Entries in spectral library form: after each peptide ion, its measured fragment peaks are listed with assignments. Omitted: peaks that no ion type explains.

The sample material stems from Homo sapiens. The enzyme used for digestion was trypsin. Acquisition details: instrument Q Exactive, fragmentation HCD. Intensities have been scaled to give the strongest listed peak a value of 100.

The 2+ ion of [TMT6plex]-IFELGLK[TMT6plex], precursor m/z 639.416
120.081;11.7 (Imm-F)
230.170;100.0 (tag ion)
315.260;18.6 (a1)
343.254;22.4 (b1)
376.276;51.0 (y1)
462.328;2.9 (a2)
489.360;9.9 (y2)
490.324;9.7 (b2)
546.382;21.6 (y3)
591.370;5.6 (a3)
619.366;26.3 (b3)
659.466;14.1 (y4)
704.456;2.7 (a4)
732.450;7.5 (b4)
788.509;5.9 (y5)
789.469;11.7 (b5)
874.561;3.0 (a6)
902.553;4.6 (b6)
935.577;16.3 (y6)
Probability: 99%

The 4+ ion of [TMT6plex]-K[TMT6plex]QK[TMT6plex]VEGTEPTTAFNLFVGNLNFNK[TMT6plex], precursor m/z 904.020
120.081;62.2 (Imm-F)
200.139;10.9 (NL-CO internal)
228.134;10.3 (NL internal)
230.170;100.0 (tag ion)
262.118;18.1 (FN internal)
375.203;9.4 (FNL internal)
376.275;55.2 (y1)
490.319;55.9 (y2)
529.993;28.9 (b8 3+)
562.344;15.9 (b9 3+)
596.027;18.8 (b10 3+)
629.710;37.8 (b11 3+)
637.387;42.7 (y3)
650.931;14.5 (b5 2+)
653.389;47.5 (b12 3+)
702.413;15.8 (b13 3+)
729.966;14.5 (b7 2+)
734.407;16.3 (y4-NH3)
740.426;49.8 (b14 3+)
751.430;64.9 (y4)
778.121;15.0 (b15 3+)
794.487;95.9 (b8 2+)
843.012;7.8 (b9 2+)
864.514;18.4 (y5)
884.536;10.6 (b10-H2O 2+)
893.536;32.2 (b10 2+)
935.054;25.2 (b11-H2O 2+)
944.063;27.2 (b11 2+)
970.575;26.5 (b12-H2O 2+)
978.560;12.4 (y6)
979.579;67.7 (b12 2+)
1018.552;27.6 (y7-NH3)
1035.578;54.8 (y7)
1053.112;30.5 (b13 2+)
1110.135;79.2 (b14 2+)
1117.623;10.8 (y8-NH3)
1134.648;23.1 (y8)
1166.681;12.4 (b15 2+)
1281.718;11.6 (y9)
1587.970;11.2 (b8)
Probability: 99%

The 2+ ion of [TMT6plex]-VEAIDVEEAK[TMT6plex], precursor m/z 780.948
230.170;100.0 (tag ion)
300.156;3.4 (AID internal)
301.243;26.9 (a1)
329.239;36.6 (b1)
376.276;45.3 (y1)
430.287;6.8 (a2)
447.313;35.1 (y2)
458.281;64.1 (b2)
501.323;18.1 (a3)
529.318;50.9 (b3)
576.356;26.8 (y3)
614.408;12.6 (a4)
642.403;15.2 (b4)
705.401;22.7 (y4)
757.430;68.8 (b5)
771.944;16.2 (parent-H2O 2+)
804.467;39.0 (y5)
856.500;18.2 (b6)
919.492;20.4 (y6)
985.541;22.0 (b7)
1032.576;15.2 (y7)
1103.611;14.0 (y8)
1114.577;21.2 (b8)
1185.619;11.6 (b9)
1232.653;30.1 (y9)
Probability: 99%

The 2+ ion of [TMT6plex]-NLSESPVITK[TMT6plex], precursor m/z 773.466
197.128;2.5 (PV internal)
230.170;100.0 (tag ion)
316.218;14.5 (a1)
344.214;48.1 (b1)
376.276;35.8 (y1)
429.303;14.2 (a2)
457.298;26.0 (b2)
477.324;42.1 (y2)
526.319;2.5 (b3-H2O)
544.330;29.7 (b3)
590.408;22.1 (y3)
645.375;9.7 (a4)
655.360;3.7 (b4-H2O)
673.372;31.7 (b4)
732.407;8.7 (a5)
742.391;2.7 (b5-H2O)
760.406;39.6 (b5)
764.956;11.7 (parent-NH3 2+)
786.529;38.1 (y5)
873.560;22.3 (y6)
928.529;5.3 (a7)
956.525;21.8 (b7)
1002.602;5.3 (y7)
1069.606;10.8 (b8)
1089.637;13.8 (y8)
1202.716;7.0 (y9)
Probability: 99%